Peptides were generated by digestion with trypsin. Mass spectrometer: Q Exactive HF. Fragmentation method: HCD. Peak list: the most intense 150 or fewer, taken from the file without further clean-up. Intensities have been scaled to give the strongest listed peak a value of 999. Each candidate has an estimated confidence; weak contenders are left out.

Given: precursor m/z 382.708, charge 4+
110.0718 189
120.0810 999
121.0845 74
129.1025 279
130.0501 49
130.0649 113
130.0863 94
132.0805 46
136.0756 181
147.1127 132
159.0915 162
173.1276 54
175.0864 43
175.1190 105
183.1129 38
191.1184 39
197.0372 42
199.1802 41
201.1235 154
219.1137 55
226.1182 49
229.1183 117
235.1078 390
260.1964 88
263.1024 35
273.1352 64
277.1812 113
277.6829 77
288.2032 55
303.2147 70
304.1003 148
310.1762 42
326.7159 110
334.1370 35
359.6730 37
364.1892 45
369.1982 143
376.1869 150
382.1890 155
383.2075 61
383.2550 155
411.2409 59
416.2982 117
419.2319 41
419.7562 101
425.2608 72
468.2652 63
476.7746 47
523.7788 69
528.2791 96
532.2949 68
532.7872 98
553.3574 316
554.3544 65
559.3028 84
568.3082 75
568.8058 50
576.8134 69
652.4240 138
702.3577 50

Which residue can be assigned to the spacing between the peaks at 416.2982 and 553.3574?
The separation is 137.0592, consistent with histidine (H) at residue mass 137.0589.

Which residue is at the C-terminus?
Lysine, symbol K.

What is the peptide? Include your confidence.
1. IDFAENWVHLRK: very high

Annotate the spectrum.
ion	m/z
y(1)	147.11
y(2)	303.21
y(3)	416.30
y(4)	553.36
y(4)++	277.18
y(5)	652.42
y(5)++	326.72
y(6)++	419.76
y(7)++	476.77
y(9)++	576.81
b(2)	229.12
b(3)	376.19
y(1)-H2O	129.10
y(1)-NH3	130.09
y(6)-NH3++	411.24
y(7)-NH3++	468.27
y(8)-H2O++	532.29
y(8)-NH3++	532.79
y(9)-NH3++	568.31
a(2)	201.12
internal-FA-CO	191.12
internal-FA	219.11
internal-DF-CO	235.11
internal-DF	263.10
internal-DFA	334.14
immonium H	110.07
immonium F	120.08
immonium W	159.09
immonium F isotope	121.08
y(4)++ isotope	277.68
y(9)-NH3++ isotope	568.81

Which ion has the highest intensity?
The peak at m/z 120.0810 comes from immonium F, that is, the immonium ion of phenylalanine.

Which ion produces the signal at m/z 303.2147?
Peak at m/z 303.2147, assigned y(2): the last 2 residues (RK), charge 1+.